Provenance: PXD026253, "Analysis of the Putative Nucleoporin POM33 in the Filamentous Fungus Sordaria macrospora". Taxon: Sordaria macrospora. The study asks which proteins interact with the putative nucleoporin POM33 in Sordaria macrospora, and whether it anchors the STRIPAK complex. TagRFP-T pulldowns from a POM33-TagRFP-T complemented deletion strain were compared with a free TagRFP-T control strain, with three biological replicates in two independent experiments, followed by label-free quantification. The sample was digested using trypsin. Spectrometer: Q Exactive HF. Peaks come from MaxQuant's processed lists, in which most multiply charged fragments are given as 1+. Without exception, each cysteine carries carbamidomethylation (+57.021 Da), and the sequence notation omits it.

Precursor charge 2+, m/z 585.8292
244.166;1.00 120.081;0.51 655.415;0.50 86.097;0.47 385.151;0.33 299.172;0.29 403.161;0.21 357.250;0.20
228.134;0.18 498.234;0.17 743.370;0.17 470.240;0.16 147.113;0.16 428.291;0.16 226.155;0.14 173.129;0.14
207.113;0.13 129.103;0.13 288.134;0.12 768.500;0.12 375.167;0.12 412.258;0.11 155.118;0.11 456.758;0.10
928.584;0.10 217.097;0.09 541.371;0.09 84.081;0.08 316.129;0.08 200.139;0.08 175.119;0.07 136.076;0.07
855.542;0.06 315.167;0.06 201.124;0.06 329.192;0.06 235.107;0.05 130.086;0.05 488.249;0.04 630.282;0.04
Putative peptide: (pyro)-QGFSINIALPK 0.99
PTMs: cyclisation to pyroglutamate on the N-terminus
Mass error: -0.5 ppm
Matched intensity: 89%
Observed mass: 1169.644 Da
Ion assignments:
244.166;1.00 [y2] 120.081;0.51 [immonium F] 655.415;0.50 [y6] 86.097;0.47 [immonium L/I] 385.151;0.33 [b4-18] 299.172;0.29 [int. NIA] 403.161;0.21 [b4] 357.250;0.20 [y3]
228.134;0.18 [int. IN] 498.234;0.17 [b5-18] 743.370;0.17 [b7] 470.240;0.16 [?] 147.113;0.16 [y1] 428.291;0.16 [y4] 226.155;0.14 [y2-18] 173.129;0.14 [int. SI-28]
207.113;0.13 [int. FS-28] 129.103;0.13 [y1-18] 288.134;0.12 [a3] 768.500;0.12 [y7] 375.167;0.12 [a4] 412.258;0.11 [int. INIA] 155.118;0.11 [?] 456.758;0.10 [?]
928.584;0.10 [?] 217.097;0.09 [int. FS-18] 541.371;0.09 [y5] 84.081;0.08 [immonium K-17] 316.129;0.08 [b3] 200.139;0.08 [int. IN-28] 175.119;0.07 [?] 136.076;0.07 [?]
855.542;0.06 [?] 315.167;0.06 [int. SIN] 201.124;0.06 [int. SI] 329.192;0.06 [?] 235.107;0.05 [int. FS] 130.086;0.05 [y1-17] 488.249;0.04 [?] 630.282;0.04 [b6]